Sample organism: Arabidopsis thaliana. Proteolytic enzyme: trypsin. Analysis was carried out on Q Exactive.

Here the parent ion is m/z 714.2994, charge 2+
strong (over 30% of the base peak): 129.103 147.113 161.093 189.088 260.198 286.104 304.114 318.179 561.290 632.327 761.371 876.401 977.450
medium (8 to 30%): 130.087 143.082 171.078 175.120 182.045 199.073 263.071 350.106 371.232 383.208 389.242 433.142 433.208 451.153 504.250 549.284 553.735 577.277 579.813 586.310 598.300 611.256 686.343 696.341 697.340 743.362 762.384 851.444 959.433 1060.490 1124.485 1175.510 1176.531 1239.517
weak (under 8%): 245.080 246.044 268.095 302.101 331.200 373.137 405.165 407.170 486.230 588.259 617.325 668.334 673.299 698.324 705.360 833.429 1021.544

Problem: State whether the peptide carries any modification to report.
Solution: Yes, as follows: oxidation on M4.

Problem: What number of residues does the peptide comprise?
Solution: Residues: 13.

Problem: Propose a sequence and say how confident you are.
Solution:
* TSDM[Oxidation]TDEAGDEIK - firm, 99%

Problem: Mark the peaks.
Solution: 147.113 y1 | 260.198 y2 | 389.242 y3 | 561.290 y5 | 632.327 y6 | 761.371 y7 | 876.401 y8 | 977.450 y9 | 1124.485 y10 | 1239.517 y11 | 189.088 b2 | 304.114 b3 | 451.153 b4 | 129.103 y1-H2O | 130.087 y1-NH3 | 371.232 y3-H2O | 743.362 y7-H2O | 959.433 y9-H2O | 1060.490 y10-CH4SO | 553.735 y10-H2O^2 | 1175.510 y11-CH4SO | 611.256 y11-H2O^2 | 171.078 b2-H2O | 286.104 b3-H2O | 433.142 b4-H2O | 161.093 a2 | 245.080 internal-DE | 263.071 internal-DM[Oxidation] | 302.101 internal-GDE | 350.106 internal-SDM[Oxidation] | 373.137 internal-DEAG

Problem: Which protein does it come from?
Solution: 14-3-3-like protein GF14 psi (GRF3, P42644), residues 234 to 246 (other genes whose proteins hold it: 3).

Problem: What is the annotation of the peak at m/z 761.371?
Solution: Assignment for m/z 761.371: y7, i.e. the last 7 residues (EAGDEIK), charge 1+.

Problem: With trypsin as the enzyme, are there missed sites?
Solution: None present.

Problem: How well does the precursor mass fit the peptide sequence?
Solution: The theoretical value, m/z 714.2958, yields a relative error of +5.1 ppm.